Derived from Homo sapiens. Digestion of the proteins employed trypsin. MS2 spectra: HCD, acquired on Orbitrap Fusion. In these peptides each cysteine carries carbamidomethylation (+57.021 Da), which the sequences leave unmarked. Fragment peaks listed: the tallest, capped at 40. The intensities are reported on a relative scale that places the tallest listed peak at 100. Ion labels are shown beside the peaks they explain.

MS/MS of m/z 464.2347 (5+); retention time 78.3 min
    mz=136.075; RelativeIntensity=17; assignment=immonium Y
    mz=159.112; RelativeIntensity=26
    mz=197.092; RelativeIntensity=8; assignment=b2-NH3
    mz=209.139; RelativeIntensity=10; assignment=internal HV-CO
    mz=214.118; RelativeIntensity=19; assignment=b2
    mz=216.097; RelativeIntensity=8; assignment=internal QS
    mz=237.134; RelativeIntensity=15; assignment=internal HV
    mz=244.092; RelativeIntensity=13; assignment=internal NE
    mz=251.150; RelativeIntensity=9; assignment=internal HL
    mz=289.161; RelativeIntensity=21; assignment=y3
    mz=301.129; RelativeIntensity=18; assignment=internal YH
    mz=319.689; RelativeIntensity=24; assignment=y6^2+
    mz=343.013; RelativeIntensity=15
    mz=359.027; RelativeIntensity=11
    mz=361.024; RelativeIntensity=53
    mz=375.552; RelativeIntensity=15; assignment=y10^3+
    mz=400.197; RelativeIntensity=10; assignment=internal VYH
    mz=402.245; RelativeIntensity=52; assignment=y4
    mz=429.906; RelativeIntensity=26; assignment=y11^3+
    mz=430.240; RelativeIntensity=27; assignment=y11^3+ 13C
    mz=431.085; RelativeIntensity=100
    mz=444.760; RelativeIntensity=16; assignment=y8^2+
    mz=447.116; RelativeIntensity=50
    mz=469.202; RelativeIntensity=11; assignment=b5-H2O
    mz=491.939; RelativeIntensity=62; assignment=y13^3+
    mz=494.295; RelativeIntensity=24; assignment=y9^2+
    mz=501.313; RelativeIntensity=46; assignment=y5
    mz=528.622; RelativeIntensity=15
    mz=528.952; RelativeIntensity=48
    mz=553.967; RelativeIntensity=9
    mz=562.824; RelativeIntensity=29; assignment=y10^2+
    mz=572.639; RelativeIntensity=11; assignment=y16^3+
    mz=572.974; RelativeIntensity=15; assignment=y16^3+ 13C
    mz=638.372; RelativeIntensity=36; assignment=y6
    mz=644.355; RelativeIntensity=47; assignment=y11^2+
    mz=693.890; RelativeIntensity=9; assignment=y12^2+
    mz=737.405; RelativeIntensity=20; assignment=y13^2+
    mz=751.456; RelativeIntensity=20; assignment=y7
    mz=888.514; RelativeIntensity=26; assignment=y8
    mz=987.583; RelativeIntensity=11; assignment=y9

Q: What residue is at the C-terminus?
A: R = arginine.

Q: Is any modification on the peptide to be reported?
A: The answer is no.

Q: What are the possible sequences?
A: VNEGSDGGQSVYHVHLHVLGGR 0.99

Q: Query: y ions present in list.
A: y3, y4, y5, y6, y7, y8, y9, y10, y11, y12, y13 and y16.

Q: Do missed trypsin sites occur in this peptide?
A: No missed cleavages.